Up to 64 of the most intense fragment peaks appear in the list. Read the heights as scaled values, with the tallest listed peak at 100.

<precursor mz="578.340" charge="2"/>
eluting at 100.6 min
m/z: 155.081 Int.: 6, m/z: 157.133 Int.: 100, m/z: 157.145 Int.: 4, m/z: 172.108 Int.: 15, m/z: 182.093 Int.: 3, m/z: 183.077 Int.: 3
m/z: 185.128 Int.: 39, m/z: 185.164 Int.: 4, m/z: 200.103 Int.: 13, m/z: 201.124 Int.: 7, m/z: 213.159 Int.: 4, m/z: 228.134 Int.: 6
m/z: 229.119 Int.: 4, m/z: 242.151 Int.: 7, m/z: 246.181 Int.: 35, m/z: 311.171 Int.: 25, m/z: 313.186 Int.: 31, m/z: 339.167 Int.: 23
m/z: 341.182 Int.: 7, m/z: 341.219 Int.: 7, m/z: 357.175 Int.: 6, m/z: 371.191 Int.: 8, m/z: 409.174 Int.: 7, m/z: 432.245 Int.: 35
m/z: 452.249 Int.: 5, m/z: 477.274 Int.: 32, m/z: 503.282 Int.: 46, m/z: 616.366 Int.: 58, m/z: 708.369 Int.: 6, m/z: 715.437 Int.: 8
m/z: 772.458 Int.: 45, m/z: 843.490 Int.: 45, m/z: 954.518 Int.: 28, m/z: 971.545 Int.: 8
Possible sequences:
1. AIQAGVLAGEVK [0.99]
Mods: none | Molecular formula: C51H90N14O16 | Monoisotopic mass: 1154.6659 Da | Bonds covered: 8 of 11 | Residues the ladder does not order: A1-I2, G9-E10, V11-K12
Fragment annotation: a_2 (157.133), int. QA-CO (172.108), b_2 (185.128), int. VL-CO (185.164), int. QA (200.103), int. EV-CO (201.124), int. VL (213.159), int. AGV (228.134), int. EV (229.119), int. IQ (242.151), y_2 (246.181), b_3 (313.186), int. AGVL (341.219), int. AGEV (357.175), int. LAGE (371.191), y_4 (432.245), y_10-H2O²⁺ (477.274), y_5 (503.282), y_6 (616.366), y_7 (715.437), y_8 (772.458), y_9 (843.490), y_10-NH3 (954.518), y_10 (971.545)

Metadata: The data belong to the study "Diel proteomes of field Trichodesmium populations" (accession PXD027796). Recorded for this sample: organism: Trichodesmium; material: colonies of mixed morphology; setting: open ocean surface, subtropical Atlantic; extract: SDS protein extract, tryptic digest. For digestion, trypsin was used. Measured on Q Exactive HF.